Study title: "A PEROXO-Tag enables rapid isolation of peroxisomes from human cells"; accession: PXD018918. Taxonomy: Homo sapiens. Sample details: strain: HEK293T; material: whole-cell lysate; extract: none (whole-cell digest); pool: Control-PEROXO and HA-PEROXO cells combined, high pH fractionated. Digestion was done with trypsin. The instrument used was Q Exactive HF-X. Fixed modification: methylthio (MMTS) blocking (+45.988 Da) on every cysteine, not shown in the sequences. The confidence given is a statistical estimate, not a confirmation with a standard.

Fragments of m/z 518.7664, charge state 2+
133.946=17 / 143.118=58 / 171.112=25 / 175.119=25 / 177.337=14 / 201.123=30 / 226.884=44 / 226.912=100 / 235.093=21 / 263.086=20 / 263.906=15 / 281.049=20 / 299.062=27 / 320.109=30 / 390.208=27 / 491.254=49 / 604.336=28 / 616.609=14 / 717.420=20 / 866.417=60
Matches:
1. AVCLLTGASR	very strong
Mods: only the fixed ones; Chemical formula: C42H77N13O13S2; Matched intensity: 56%; Cleavages seen: 6 of 9; Organism: Homo sapiens; Order not shown by the fragments: A1-V2, G7-S9
Fragment annotation:
a2 143.118
b2 171.112
y1 175.119
internal CL-CO 235.093
internal CL 263.086
b3 320.109
y4 390.208
y5 491.254
y6 604.336
y7 717.420
y8 866.417